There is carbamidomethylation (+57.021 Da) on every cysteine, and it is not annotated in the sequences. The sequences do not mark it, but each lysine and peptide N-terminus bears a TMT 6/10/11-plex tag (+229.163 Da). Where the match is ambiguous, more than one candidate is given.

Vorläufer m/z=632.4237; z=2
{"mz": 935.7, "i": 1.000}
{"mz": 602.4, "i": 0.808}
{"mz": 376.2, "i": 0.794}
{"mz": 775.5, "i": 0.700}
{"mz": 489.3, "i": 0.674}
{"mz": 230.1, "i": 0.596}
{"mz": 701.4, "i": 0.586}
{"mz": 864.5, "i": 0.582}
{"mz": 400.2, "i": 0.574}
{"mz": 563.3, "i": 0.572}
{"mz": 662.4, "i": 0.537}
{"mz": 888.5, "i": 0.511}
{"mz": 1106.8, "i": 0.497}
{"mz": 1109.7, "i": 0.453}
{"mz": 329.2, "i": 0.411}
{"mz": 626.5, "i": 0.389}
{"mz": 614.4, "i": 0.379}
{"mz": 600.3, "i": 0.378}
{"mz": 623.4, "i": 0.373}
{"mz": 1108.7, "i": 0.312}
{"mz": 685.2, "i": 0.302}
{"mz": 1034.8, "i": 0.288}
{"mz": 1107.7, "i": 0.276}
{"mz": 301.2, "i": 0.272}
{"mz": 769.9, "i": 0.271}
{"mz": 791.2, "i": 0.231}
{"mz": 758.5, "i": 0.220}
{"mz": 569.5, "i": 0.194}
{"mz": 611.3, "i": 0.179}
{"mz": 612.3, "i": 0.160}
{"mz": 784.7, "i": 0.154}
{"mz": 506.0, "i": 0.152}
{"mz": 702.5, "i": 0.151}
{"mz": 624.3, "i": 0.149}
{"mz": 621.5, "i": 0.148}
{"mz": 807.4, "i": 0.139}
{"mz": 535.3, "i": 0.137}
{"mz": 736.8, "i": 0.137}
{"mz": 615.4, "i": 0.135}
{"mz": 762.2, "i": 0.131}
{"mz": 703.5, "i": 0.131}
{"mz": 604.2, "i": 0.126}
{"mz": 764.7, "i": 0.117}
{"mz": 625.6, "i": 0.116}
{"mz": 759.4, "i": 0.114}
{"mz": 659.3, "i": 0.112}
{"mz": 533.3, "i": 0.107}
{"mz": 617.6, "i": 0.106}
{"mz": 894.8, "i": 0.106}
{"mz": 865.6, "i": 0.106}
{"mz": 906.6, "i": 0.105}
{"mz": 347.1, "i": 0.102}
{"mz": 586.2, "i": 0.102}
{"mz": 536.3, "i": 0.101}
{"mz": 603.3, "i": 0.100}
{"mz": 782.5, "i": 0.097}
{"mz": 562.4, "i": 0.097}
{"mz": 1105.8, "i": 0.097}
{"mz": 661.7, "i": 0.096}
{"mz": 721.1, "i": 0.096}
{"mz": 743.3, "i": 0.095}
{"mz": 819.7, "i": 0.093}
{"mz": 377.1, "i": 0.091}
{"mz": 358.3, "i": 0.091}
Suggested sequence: VAYVLIK
Confidence in the match: 98%
Formula: C56[13C]8H108N10[15N]2O13 | Explained intensity: 52% | Stretches of unproven order: none
Fragment assignments: 935.7 y6+, 602.4 y3+, 376.2 y1+, 775.5 b5+, 489.3 y2+, 701.4 y4+, 864.5 y5+, 400.2 b2+, 563.3 b3+, 662.4 b4+, 888.5 b6+, 329.2 b1+, 623.4 parent-H2O++, 301.2 a1+, 702.5 y4+ M+1, 535.3 a3+, 865.6 y5+ M+1, 603.3 y3+ M+1, 377.1 y1+ M+1, 358.3 y1-H2O+

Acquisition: Organism: Homo sapiens. Protease for the digest: trypsin. The instrument was Orbitrap Fusion, and the fragmentation method was CID. Fragment m/z values are accurate only to about 0.5.